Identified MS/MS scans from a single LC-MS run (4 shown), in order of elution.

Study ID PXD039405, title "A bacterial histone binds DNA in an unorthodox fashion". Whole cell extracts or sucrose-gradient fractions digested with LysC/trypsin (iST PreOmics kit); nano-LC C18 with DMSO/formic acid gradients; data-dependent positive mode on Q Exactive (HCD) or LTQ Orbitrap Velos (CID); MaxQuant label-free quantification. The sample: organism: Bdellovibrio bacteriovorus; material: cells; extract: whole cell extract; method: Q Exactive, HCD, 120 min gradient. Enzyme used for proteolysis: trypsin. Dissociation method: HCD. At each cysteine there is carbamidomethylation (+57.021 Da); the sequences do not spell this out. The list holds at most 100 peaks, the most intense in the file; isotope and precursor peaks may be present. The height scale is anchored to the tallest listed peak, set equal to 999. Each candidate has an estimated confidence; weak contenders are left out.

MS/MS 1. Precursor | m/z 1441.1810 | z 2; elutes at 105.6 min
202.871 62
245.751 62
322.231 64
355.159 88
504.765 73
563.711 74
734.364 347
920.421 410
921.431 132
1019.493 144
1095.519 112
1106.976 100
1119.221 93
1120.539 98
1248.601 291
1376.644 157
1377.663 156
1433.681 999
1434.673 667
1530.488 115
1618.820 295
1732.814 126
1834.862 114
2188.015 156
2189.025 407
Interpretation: GSLGYQSPEQTDAIGGAGATVGESMNVQR picked at isotope +1
Conf.: probable, 90%
Alternative assignments: none close
Bonds covered: 9 of 28; Neutral mass: 2880.347 Da (M+1 peak)
Fragment ions: int(PEQ) at 355.159 | y6+ at 734.364 | y8+ at 920.421 | y8+ M+1 at 921.431 | y9+ at 1019.493 | y10+ at 1120.539 | y12+ at 1248.601 | y14+ at 1376.644 | y15+ at 1433.681 | y15+ M+1 at 1434.673 | y18+ at 1732.814 | y22+ at 2188.015 | y22+ M+1 at 2189.025

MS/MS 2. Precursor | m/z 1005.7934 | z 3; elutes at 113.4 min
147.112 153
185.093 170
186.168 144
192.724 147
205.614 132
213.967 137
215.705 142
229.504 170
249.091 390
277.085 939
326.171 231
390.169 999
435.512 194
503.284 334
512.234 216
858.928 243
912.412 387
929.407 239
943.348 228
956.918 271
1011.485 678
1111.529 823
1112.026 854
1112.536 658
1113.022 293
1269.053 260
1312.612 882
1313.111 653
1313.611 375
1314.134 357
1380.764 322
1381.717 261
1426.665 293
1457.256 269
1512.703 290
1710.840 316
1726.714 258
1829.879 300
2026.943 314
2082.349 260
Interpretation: M(+15.99)EISSNNPELGDAKEEIEVDYMGGEIK picked at isotope +2
Conf.: probable, 85%
Alternative assignments: none of these - unlikely, 15%
Bonds covered: 8 of 26; Neutral mass: 3014.358 Da (M+2 peak)
Fragment ions: y1+ at 147.112 | a2+ at 249.091 | b2+ at 277.085 | b3-CH4SO+ at 326.171 | b3+ at 390.169 | y5+ at 503.284 | int(PELGD) at 512.234 | y8+ at 912.412 | y9+ at 1011.485 | y20++ at 1111.529 | y20++ M+1 at 1112.026 | y20++ M+2 at 1112.536 | y24++ at 1312.612 | y24++ M+1 at 1313.111 | y24++ M+2 at 1313.611 | y15+ at 1710.840

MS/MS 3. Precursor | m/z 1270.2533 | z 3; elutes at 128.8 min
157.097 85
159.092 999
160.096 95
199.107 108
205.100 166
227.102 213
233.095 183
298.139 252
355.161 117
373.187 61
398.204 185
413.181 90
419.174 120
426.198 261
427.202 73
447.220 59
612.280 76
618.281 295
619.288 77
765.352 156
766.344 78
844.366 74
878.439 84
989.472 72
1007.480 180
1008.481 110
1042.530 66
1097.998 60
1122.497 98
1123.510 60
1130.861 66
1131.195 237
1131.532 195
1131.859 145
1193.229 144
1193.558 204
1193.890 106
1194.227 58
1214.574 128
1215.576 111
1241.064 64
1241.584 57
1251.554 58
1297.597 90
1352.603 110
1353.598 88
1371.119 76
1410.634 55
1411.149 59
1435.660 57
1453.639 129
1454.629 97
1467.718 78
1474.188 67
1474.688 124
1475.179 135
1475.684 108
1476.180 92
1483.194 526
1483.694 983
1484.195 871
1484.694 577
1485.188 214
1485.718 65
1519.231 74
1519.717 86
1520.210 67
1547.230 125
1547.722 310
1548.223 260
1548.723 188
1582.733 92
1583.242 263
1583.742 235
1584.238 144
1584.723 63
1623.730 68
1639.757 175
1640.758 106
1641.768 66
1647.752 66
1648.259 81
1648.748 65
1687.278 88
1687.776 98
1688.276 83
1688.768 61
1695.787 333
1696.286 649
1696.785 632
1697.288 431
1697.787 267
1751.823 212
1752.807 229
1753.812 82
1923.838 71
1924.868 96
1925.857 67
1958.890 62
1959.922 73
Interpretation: TMWPEAGAPGAFIAVDRN(+0.98)GDGQITTEDELFGNQGDK
Conf.: confident, 99%
Alternative assignments: none close
Bonds covered: 17 of 35; Neutral mass: 3807.738 Da
Fragment ions: imm. W at 159.092 | imm. W M+1 at 160.096 | int(PE-CO) at 199.107 | a2+ at 205.100 | int(PE) at 227.102 | b2+ at 233.095 | int(PEA) at 298.139 | int(PEAG) at 355.161 | int(PGAF) at 373.187 | int(WPE) at 413.181 | b3+ at 419.174 | int(PEAGA) at 426.198 | int(PEAGA) M+1 at 427.202 | y4+ at 447.220 | y6+ at 618.281 | y6+ M+1 at 619.288 | y7+ at 765.352 | b8+ at 844.366 | y8+ at 878.439 | y9-H2O+ at 989.472 | y9+ at 1007.480 | y9+ M+1 at 1008.481 | y20++ at 1097.998 | y10+ at 1122.497 | y10+ M+1 at 1123.510 | y33+++ at 1130.861 | y33+++ M+1 at 1131.195 | y33+++ M+2 at 1131.532 | y33+++ M+3 at 1131.859 | y11+ at 1251.554 | y12+ at 1352.603 | y12+ M+1 at 1353.598 | y13+ at 1453.639 | y28-H2O++ at 1474.188 | y28-H2O++ M+1 at 1474.688 | y28-H2O++ M+2 at 1475.179 | y28-H2O++ M+3 at 1475.684 | y28++ at 1483.194 | y28++ M+1 at 1483.694 | y28++ M+2 at 1484.195 | y28++ M+3 at 1484.694 | y30++ at 1547.230 | y30++ M+1 at 1547.722 | y30++ M+2 at 1548.223 | y30++ M+3 at 1548.723 | y31++ at 1582.733 | y31++ M+1 at 1583.242 | y31++ M+2 at 1583.742 | y31++ M+3 at 1584.238 | y33-NH3++ at 1687.278 | y33-NH3++ M+1 at 1687.776 | y33-NH3++ M+2 at 1688.276 | y33-NH3++ M+3 at 1688.768 | y33++ at 1695.787 | y33++ M+1 at 1696.286 | y33++ M+2 at 1696.785 | y33++ M+3 at 1697.288 | y16+ at 1751.823 | y18+ at 1923.838 | b19-H2O+ at 1924.868 | b19-H2O+ M+1 at 1925.857

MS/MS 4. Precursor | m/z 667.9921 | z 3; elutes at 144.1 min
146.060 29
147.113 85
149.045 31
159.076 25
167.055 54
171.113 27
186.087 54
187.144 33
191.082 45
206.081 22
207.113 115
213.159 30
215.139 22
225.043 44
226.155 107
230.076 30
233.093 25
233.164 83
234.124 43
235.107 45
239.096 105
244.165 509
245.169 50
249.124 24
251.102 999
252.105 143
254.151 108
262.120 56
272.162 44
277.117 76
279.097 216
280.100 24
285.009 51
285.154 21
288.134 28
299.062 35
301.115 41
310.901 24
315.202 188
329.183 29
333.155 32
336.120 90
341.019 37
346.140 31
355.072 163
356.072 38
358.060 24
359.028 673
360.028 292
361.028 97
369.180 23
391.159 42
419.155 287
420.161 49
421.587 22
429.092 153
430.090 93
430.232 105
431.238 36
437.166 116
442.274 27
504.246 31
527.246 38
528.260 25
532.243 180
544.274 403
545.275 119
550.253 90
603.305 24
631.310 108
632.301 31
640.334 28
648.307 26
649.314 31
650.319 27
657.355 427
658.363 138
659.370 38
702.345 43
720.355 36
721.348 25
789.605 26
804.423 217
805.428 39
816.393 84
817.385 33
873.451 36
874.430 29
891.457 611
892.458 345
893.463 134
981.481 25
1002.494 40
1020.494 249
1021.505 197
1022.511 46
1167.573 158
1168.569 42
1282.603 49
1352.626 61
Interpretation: DYGTIVANFESFINDAPK picked at isotope +1
Conf.: confident, 99%
Alternative assignments: none close
Bonds covered: 16 of 17; Neutral mass: 2000.954 Da (M+1 peak)
Fragment ions: y1+ at 147.113 | int(GT) at 159.076 | int(VA) at 171.113 | int(AN) at 186.087 | int(TI-CO) at 187.144 | int(SF-CO) at 207.113 | int(IV) at 213.159 | int(TI) at 215.139 | y2-H2O+ at 226.155 | int(ND) at 230.076 | int(NF-CO) at 234.124 | int(SF) at 235.107 | y2+ at 244.165 | y2+ M+1 at 245.169 | int(FE-CO) at 249.124 | a2+ at 251.102 | a2+ M+1 at 252.105 | int(GTI-H2O) at 254.151 | int(NF) at 262.120 | int(GTI) at 272.162 | int(FE) at 277.117 | b2+ at 279.097 | b2+ M+1 at 280.100 | int(VAN) at 285.154 | int(NDA) at 301.115 | y3+ at 315.202 | y6++ at 329.183 | int(ANF) at 333.155 | b3+ at 336.120 | int(NFE) at 391.159 | b4-H2O+ at 419.155 | b4-H2O+ M+1 at 420.161 | y4+ at 430.232 | y4+ M+1 at 431.238 | b4+ at 437.166 | y5-NH3+ at 527.246 | b5-H2O+ at 532.243 | y5+ at 544.274 | y5+ M+1 at 545.275 | b5+ at 550.253 | b6-H2O+ at 631.310 | y11-H2O++ at 632.301 | y6-NH3+ at 640.334 | b6+ at 649.314 | b6+ M+1 at 650.319 | y6+ at 657.355 | y6+ M+1 at 658.363 | y6+ M+2 at 659.370 | b7-H2O+ at 702.345 | b7+ at 720.355 | y7+ at 804.423 | y7+ M+1 at 805.428 | b8-H2O+ at 816.393 | b8-NH3+ at 817.385 | y8-H2O+ at 873.451 | y8-NH3+ at 874.430 | y8+ at 891.457 | y8+ M+1 at 892.458 | y8+ M+2 at 893.463 | b9+ at 981.481 | y9-H2O+ at 1002.494 | y9+ at 1020.494 | y9+ M+1 at 1021.505 | y9+ M+2 at 1022.511 | y10+ at 1167.573 | y10+ M+1 at 1168.569 | y12+ at 1352.626